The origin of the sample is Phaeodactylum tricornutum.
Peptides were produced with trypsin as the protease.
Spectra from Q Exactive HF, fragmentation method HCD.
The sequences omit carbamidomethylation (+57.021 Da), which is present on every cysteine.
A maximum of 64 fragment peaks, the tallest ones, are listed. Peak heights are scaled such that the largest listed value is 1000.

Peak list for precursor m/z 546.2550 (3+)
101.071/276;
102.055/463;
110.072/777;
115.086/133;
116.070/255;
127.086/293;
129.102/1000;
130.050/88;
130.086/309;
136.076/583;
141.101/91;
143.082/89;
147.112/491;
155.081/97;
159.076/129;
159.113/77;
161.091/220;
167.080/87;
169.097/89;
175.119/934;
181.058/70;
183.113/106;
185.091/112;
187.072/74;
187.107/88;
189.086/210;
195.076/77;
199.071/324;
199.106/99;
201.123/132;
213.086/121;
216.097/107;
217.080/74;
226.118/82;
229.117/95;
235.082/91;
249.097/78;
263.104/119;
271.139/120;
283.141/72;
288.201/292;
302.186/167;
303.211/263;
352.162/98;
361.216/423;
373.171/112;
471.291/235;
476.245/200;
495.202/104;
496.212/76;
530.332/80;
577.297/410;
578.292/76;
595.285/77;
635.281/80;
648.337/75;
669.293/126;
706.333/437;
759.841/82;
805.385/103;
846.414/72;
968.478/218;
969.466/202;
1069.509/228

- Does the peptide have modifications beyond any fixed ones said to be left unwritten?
  No, none to report.

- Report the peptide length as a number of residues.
  Residue count: 14.

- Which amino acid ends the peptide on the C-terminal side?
  Arginine [R].

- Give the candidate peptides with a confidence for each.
  TSQNHTYVETDSVR, 0.99

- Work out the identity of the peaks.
  y1 (175.119), y3 (361.216), y4 (476.245), y5 (577.297), y6 (706.333), y8 (968.478), y9 (1069.509), b2 (189.086), b6 (669.293), y10-NH3^2 (595.285), y13-NH3^2 (759.841), a2 (161.091), imm Q (101.071), imm E (102.055), imm H (110.072), imm Y (136.076)

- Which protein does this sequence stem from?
  Coatomer subunit delta (PTTT1_LOCUS35330, A0A8J9X741), residues 42 to 55.